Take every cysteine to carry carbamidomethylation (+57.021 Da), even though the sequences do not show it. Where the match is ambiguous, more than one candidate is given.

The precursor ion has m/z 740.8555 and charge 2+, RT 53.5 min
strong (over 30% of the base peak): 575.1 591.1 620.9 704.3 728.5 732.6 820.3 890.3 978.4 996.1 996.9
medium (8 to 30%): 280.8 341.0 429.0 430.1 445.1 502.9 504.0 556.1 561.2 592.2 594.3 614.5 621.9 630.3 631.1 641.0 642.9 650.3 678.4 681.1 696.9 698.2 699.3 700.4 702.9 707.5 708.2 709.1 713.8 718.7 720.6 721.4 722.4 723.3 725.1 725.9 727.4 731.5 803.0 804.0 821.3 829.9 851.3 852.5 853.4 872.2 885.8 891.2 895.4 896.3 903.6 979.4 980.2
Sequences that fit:
- AAASESLFISNHAY, probability 98%
Molecular formula: C66H97N17O22; Error: -2.0 ppm; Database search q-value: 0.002; Neutral mass: 1479.696 Da; Termini: one end was not made by the enzyme
Labelled peaks: b5 (430.1); y5 (591.1); y5 isotope (592.2); b7 (630.3); y6 (704.3); precursor-NH3^2 (732.6); y7 (851.3); b9 (890.3); b9 isotope (891.2)

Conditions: Proteins were subjected to digestion with trypsin. Fragment ions were generated by CID. Fragments were measured at unit resolution, so match them within 0.5 m/z.